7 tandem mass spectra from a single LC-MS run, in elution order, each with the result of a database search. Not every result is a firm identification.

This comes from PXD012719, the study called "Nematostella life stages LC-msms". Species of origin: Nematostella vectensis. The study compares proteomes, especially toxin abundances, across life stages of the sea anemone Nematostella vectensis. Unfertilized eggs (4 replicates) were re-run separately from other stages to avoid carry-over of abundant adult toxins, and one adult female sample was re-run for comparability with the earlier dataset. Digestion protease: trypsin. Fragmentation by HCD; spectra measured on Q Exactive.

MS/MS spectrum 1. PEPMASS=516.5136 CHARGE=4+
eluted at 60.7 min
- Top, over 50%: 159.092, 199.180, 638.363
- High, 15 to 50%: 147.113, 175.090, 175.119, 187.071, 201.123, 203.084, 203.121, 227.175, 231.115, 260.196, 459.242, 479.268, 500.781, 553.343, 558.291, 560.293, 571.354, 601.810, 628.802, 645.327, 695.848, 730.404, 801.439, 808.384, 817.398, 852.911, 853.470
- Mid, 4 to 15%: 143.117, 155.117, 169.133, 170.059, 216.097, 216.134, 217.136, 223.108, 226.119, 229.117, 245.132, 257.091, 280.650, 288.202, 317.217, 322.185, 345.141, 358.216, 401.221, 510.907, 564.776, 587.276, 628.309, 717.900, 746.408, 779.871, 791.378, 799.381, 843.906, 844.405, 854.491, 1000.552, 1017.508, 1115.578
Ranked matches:
1. LLMAGGETSSDFSKPSHGLK selected as M+1 (prob. 0.99)
Protein match: Translation initiation factor eIF2B subunit beta (NEMVEDRAFT_v1g240614, A7RTR4)
Observed mass: 2062.025 Da (M+1 peak)
Peaks accounted for: y1 at 147.113, internal MA-CO at 175.090, internal GE at 187.071, a2 at 199.180, internal MA at 203.084, internal SK at 216.134, internal LM-CO at 217.136, b2 at 227.175, internal LM at 245.132, y2 at 260.196, y3 at 317.217, internal GGET at 345.141, b3 at 358.216, y9^2 at 500.781, y10^2 at 558.291, y11^2 at 601.810, y6 at 638.363, y12^2 at 645.327, y13^2 at 695.848, y15-H2O^2 at 779.871, y16-H2O^2 at 808.384, y16^2 at 817.398, y17-H2O^2 at 843.906, y17-NH3^2 at 844.405, y17^2 at 852.911, y9 at 1000.552, y10 at 1115.578

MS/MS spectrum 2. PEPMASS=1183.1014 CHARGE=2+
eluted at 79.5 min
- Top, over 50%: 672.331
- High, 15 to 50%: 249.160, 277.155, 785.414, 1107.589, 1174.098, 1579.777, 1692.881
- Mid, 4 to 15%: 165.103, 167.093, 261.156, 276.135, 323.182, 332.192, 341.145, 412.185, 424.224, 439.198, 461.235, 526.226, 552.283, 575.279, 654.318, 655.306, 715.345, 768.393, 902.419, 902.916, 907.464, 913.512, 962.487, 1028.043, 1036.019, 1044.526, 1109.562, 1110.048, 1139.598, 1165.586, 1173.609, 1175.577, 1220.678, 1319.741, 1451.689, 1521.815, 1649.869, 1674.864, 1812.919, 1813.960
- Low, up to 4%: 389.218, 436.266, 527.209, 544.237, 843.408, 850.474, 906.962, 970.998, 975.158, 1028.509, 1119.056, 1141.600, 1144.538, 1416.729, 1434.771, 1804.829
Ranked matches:
1. YIFQYQSDVIHK[Carboxymethyl]IPNEANK (prob. 0.30)
2. another sequence or form (prob. 0.70)
Observed mass: 2364.188 Da
Peaks accounted for: a2 at 249.160, y2 at 261.156, internal FQ at 276.135, b2 at 277.155, y3 at 332.192, internal PNE at 341.145, internal IFQ at 389.218, internal PNEA at 412.185, b3 at 424.224, internal FQY at 439.198, y4 at 461.235, internal PNEAN at 526.226, b4 at 552.283, y5 at 575.279, y6-H2O at 654.318, y6-NH3 at 655.306, y6 at 672.331, b5 at 715.345, y7-NH3 at 768.393, y7 at 785.414, b6 at 843.408, y15^2 at 907.464, y16-H2O^2 at 962.487, y17-H2O^2 at 1036.019, b17-NH3^2 at 1044.526, b18^2 at 1110.048, b9 at 1144.538, parent-H2O^2 at 1174.098

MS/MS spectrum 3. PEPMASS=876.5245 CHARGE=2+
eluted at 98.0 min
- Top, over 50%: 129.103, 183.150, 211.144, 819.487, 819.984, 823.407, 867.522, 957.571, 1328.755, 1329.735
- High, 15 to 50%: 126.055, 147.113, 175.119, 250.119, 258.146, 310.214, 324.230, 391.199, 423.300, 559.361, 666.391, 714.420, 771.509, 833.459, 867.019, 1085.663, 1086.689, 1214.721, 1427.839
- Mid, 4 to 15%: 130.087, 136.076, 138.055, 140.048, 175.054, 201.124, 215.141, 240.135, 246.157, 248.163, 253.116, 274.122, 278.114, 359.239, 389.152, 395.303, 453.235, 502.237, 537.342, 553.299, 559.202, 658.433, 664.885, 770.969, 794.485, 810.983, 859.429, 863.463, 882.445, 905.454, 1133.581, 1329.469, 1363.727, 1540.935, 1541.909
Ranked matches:
1. LPIVNEKGELVSLIAR selected as M+1 (prob. 0.99)
Protein match: Inosine-5'-monophosphate dehydrogenase (NEMVEDRAFT_v1g177384, A7RG06)
Observed mass: 1751.034 Da (M+1 peak)
Peaks accounted for: y1 at 175.119, a2 at 183.150, internal SL at 201.124, b2 at 211.144, internal EK-H2O at 240.135, y2 at 246.157, internal EK at 258.146, internal PIV at 310.214, b3 at 324.230, y3 at 359.239, a4 at 395.303, b4 at 423.300, b5 at 537.342, internal PIVNE at 553.299, y5 at 559.361, y6 at 658.433, y12^2 at 664.885, b6 at 666.391, y13^2 at 714.420, y14^2 at 770.969, y7 at 771.509, b7 at 794.485, y15-NH3^2 at 810.983, y15^2 at 819.487, y15^2+i at 819.984, parent-H2O^2 at 867.019, parent-NH3^2 at 867.522, y9 at 957.571, y10 at 1085.663, y11 at 1214.721, y12 at 1328.755, y13 at 1427.839, y14 at 1540.935

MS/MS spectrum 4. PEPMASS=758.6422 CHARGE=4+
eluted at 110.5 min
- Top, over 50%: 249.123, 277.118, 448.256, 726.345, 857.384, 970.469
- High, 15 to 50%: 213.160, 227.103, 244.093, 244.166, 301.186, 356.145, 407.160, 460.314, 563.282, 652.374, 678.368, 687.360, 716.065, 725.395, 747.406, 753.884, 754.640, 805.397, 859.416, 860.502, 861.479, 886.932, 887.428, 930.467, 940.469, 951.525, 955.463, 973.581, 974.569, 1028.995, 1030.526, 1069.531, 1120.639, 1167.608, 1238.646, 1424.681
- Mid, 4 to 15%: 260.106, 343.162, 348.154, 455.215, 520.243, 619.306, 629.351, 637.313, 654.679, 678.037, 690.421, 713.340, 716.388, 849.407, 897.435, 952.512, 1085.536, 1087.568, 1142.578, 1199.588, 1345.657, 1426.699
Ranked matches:
1. KLVNEYLLFHYGKPEEVLMYDFGPK selected as M+2 (prob. 0.99)
Protein match: Methyltransferase type 11 domain-containing protein (NEMVEDRAFT_v1g178601, A7RJ18)
Observed mass: 3030.540 Da (M+2 peak)
Peaks accounted for: internal LV at 213.160, internal PE at 227.103, internal NE at 244.093, y2 at 244.166, y3 at 301.186, internal VNE at 343.162, internal PEE at 356.145, y4 at 448.256, internal PEEV at 455.215, internal NEYL at 520.243, y5 at 563.282, b10^2 at 629.351, y16^3 at 637.313, b17^3 at 687.360, y6 at 726.345, b6 at 747.406, parent-NH3^4 at 753.884, y14^2 at 805.397, y7 at 857.384, y15^2 at 886.932, y15^2+i at 887.428, y16^2 at 955.463, y8 at 970.469, b8 at 973.581, y17^2 at 1028.995, y9 at 1069.531, y18^2 at 1085.536, b9 at 1120.639, y12 at 1424.681

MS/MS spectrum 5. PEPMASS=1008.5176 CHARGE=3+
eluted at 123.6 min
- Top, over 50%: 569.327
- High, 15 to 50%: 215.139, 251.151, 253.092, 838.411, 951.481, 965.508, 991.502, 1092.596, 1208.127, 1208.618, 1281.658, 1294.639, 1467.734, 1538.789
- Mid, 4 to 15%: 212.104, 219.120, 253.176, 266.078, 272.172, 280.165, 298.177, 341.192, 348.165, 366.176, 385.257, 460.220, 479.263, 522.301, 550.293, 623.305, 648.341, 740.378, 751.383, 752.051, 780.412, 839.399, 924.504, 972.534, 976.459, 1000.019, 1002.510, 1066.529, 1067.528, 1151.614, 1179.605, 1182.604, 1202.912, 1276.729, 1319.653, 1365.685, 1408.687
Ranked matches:
1. TIMNFPNKLEGLANLADLDLSHNDLPR selected as M+2 (prob. 0.40)
2. TIMNFPN[Deamidated]KLEGLANLADLDLSHNDLPR selected as M+1 (prob. 0.20)
3. TIMNFPNKLEGLAN[Deamidated]LADLDLSHNDLPR selected as M+1 (prob. 0.15)
4. TIMN[Deamidated]FPNKLEGLANLADLDLSHNDLPR selected as M+1 (prob. 0.10)
Protein match: Gelsolin-like domain-containing protein (NEMVEDRAFT_v1g192951, A7SS67)
Observed mass: 3022.531 Da (M+2 peak)
Peaks accounted for under the best match: b2 at 215.139, y2 at 272.172, y3 at 385.257, b4 at 460.220, y6 at 751.383, y7 at 838.411, y9 at 1066.529, y9+i at 1067.528, y10 at 1179.605, y22^2 at 1208.127, y22^2+i at 1208.618, y23^2 at 1281.658, y11 at 1294.639, y12 at 1365.685

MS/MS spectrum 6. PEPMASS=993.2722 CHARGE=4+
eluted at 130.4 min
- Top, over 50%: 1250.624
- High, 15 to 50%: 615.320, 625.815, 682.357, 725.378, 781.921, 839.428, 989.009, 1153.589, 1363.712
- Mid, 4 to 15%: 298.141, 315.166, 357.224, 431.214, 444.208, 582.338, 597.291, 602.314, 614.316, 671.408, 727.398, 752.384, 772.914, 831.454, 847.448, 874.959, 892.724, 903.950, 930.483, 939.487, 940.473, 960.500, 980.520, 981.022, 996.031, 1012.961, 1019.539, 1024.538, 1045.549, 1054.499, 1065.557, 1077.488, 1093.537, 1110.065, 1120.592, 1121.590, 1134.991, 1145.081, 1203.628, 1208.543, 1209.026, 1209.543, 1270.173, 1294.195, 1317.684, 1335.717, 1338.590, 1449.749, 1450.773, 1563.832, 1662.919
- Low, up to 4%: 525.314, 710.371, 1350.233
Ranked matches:
1. SLRPAGPPGWTTLDLVSELGLESNIIPVNTSHPGATNR selected as M+3 (prob. 0.99)
Protein match: Protoporphyrinogen oxidase (NEMVEDRAFT_v1g207217, A7S5R2)
Observed mass: 3969.060 Da (M+3 peak)
Peaks accounted for: internal SNI at 315.166, b3 at 357.224, internal TTLD at 431.214, internal LESN at 444.208, b5 at 525.314, b6 at 582.338, b12-H2O^2 at 602.314, y6 at 615.320, y12^2 at 625.815, y13^2 at 682.357, b14^2 at 725.378, y7 at 752.384, b15-H2O^2 at 772.914, b15^2 at 781.921, b16^2 at 831.454, y8 at 839.428, b17^2 at 874.959, y17^2 at 903.950, b18-H2O^2 at 930.483, b18^2 at 939.487, y9 at 940.473, y18^2 at 960.500, y19^2 at 989.009, b19^2 at 996.031, b10 at 1019.539, b20^2 at 1024.538, y20^2 at 1045.549, y10 at 1054.499, y21^2 at 1110.065, b11 at 1120.592, b11+i at 1121.590, y22-NH3^2 at 1145.081, y11 at 1153.589, b12-H2O at 1203.628, y12 at 1250.624, b25-NH3^2 at 1294.195, b13-NH3 at 1317.684, b26-H2O^2 at 1350.233, y13 at 1363.712, b14 at 1449.749

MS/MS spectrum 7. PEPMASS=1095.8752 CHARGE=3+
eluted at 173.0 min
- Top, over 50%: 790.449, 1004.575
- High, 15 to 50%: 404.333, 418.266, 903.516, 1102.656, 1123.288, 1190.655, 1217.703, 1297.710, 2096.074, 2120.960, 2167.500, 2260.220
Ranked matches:
1. VDNSFELYNGESINGLDLNWTLGAMLSALK selected as M+1 (prob. 0.30)
2. VDNSFELYN[Deamidated]GESINGLDLNWTLGAMLSALK (prob. 0.15)
3. VDNSFELYNGESIN[Deamidated]GLDLNWTLGAMLSALK (prob. 0.15)
4. another sequence or form (prob. 0.40)
Observed mass: 3284.604 Da (M+1 peak)
Peaks accounted for under the best match: y4 at 418.266, y8 at 790.449, y9 at 903.516, y10 at 1004.575, y11 at 1190.655